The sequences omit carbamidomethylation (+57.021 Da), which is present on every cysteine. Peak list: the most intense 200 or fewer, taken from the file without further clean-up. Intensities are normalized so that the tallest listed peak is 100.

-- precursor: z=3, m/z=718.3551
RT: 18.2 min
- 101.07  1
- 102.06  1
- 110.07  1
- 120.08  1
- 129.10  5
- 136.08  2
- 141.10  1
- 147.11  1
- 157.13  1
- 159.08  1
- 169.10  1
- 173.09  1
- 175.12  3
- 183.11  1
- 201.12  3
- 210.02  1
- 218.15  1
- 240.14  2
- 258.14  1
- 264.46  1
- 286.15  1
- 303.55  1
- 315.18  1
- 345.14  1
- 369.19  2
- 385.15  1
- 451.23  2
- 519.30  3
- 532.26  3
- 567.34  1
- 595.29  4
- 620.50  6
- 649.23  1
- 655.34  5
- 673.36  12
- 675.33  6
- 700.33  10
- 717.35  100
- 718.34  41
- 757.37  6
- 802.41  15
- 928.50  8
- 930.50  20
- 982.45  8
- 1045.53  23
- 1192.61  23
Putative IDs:
1. EVKM[Oxidation]DTQLFDKEEQLQR (high)
Mods: oxidation on M4
Formula: C91H149N25O33S
Matched intensity: 33%
Cleavages seen: 6 of 16
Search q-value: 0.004
Fragment ions:
- 101.07: immonium Q
- 102.06: a1
- 120.08: immonium F
- 175.12: y1
- 201.12: a2
- 240.14: int(KE-H2O)
- 258.14: int(KE)
- 286.15: y2-NH3
- 345.14: int(DTQ)
- 655.34: y5-H2O
- 673.36: y5
- 802.41: y6
- 930.50: y7
- 1045.53: y8
- 1192.61: y9

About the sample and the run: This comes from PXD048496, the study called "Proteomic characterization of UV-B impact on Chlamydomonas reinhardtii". Derived from Chlamydomonas reinhardtii. Digest: trypsin. Spectra from Q Exactive HF.